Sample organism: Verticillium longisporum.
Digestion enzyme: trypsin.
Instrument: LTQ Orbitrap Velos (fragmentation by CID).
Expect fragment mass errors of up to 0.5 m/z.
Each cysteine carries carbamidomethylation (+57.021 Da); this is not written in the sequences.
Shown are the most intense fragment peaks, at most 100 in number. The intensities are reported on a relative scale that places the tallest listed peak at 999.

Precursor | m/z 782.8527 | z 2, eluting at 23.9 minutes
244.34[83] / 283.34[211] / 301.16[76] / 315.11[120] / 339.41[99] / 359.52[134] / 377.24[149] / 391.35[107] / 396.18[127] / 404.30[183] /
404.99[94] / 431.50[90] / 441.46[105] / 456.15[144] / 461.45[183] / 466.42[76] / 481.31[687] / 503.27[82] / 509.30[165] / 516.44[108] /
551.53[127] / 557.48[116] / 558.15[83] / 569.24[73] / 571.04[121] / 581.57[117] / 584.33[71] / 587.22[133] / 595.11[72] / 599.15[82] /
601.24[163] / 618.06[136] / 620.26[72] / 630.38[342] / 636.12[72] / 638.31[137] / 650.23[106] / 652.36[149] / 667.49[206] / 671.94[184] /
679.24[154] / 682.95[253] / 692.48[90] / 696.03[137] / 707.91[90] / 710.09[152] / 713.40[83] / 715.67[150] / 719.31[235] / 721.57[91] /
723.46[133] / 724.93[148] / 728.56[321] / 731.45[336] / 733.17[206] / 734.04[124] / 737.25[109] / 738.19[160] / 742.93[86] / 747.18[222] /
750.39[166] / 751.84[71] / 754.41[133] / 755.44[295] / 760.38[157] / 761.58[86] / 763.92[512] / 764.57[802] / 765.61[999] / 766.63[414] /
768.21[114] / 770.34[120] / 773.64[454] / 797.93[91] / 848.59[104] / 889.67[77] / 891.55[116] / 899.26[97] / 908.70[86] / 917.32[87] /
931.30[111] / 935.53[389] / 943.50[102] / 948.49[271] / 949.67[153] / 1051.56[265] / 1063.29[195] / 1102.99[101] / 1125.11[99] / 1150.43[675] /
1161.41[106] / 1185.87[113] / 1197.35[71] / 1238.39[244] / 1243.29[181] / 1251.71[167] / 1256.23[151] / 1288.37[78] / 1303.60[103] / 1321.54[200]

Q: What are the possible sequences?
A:
1. VTLTSDGCTPECPK [99%]

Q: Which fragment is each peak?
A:
| m/z | ion |
|---|---|
| 244.34 | y2 |
| 404.30 | y3 |
| 630.38 | y5 |
| 682.95 | y12²⁺ |
| 713.40 | y6-H2O |
| 731.45 | y6 |
| 773.64 | prec-H2O²⁺ |
| 891.55 | y7 |
| 935.53 | b9 |
| 948.49 | y8 |
| 949.67 | y8 isotope |
| 1150.43 | y10 |
| 1251.71 | y11 |
| 1303.60 | b12-H2O |
| 1321.54 | b12 |

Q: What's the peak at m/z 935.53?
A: At m/z 935.53 the ion is b9, which denotes the first 9 residues (VTLTSDGCT), charge 1+.